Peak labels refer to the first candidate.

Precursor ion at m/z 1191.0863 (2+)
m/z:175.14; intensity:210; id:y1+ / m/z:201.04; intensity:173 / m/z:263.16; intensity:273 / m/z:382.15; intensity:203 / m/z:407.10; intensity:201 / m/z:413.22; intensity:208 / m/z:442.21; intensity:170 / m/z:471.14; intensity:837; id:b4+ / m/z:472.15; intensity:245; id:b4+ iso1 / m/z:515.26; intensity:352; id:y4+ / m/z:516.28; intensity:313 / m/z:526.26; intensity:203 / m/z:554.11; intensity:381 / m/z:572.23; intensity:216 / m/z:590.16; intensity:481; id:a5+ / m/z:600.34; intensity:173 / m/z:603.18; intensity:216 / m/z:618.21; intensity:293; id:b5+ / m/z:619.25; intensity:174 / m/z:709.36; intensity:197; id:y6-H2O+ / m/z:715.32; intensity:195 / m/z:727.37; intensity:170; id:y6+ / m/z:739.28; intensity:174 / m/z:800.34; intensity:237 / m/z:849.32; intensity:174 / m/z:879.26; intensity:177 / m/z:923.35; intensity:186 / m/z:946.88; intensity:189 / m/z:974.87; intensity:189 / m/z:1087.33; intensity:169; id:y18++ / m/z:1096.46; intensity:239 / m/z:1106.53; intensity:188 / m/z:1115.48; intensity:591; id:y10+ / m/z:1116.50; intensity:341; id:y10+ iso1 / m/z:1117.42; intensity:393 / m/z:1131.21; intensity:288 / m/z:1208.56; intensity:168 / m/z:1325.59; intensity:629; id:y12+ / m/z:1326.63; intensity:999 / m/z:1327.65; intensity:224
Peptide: (-17.03)-QPM(+15.99)DFYFKPIPSGFPDNILR (very likely, 90%)
PTMs: cyclisation to pyroglutamate on the N-terminus and oxidation on M3
Cleavages seen: 8 of 19
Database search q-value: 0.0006
Protein: N-acyl-D-glucosamine 2-epimerase (Tery_5018, Q10UZ4)
Organism: Trichodesmium erythraeum
Order not fixed by the main ion series: Q1-P2, M3-D4, Y6-K8, P9-I10, P11-F14, P15-D16, N17-L19

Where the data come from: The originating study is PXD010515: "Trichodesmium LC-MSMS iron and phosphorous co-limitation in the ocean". Species sampled: Trichodesmium erythraeum IMS101. Experimental condition: strain: IMS101. The proteins were cleaved with trypsin. The data come from Orbitrap Fusion. Low-resolution MS/MS; allow 0.5 m/z on fragment masses.